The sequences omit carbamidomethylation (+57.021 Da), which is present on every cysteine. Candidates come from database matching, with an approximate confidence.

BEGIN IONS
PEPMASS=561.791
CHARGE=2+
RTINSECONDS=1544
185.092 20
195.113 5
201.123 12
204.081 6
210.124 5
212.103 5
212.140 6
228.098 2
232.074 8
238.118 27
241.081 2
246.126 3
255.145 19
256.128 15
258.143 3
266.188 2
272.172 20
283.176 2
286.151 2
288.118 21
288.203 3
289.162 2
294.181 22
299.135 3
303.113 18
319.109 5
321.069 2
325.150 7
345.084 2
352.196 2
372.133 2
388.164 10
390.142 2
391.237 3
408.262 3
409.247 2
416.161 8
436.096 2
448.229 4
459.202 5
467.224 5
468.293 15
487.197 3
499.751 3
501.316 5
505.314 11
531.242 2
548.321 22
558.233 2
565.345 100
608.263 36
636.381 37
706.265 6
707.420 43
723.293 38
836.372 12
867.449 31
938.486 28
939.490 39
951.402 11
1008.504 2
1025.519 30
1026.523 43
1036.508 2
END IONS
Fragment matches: y5 = 565.35, y7 = 707.42, y6 = 636.38, y8 = 867.45, y10 = 1025.52, y9 = 938.49, b3-18 = 238.12, y5-17 = 548.32, PPV internal = 294.18, y2 = 272.17, b2 = 185.09, y2-17 = 255.15, ACA internal = 303.11, y4 = 468.29, b3 = 256.13, a4 = 388.16, AC internal = 232.07, b4 = 416.16, AC-28 internal = 204.08, PP internal = 195.11, SAC internal = 319.11, a5 = 459.20, b5 = 487.20, PPVP internal = 391.24, b6 = 558.23, y5^2 = 283.18, SACA internal = 390.14
Top hit: PSACAAPPVPR (secure, 99%)
Modifications: only the fixed ones; Theoretical neutral mass: 1121.5652 Da; Matched intensity: 62%; Bonds covered: 8 of 10; Protein: Dynein arm light chain (LMXM_21_1020, E9AV86); Taxon: Leishmania mexicana; Neutral mass: 1121.567 Da

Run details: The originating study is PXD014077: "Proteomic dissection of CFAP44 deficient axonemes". Material from Leishmania mexicana MHOM/GT/2001/U1103 was analysed. Conditions of this sample: strain: MHOM/GT/2001/U1103 Cas9 T7; material: flagellar skeletons (axonemes) of promastigotes; genotype: parental (Cas9 T7); extract: detergent- and salt-insoluble flagellar skeleton fraction. Protein cleavage by trypsin. Mass spectrometer Q Exactive, fragmentation HCD.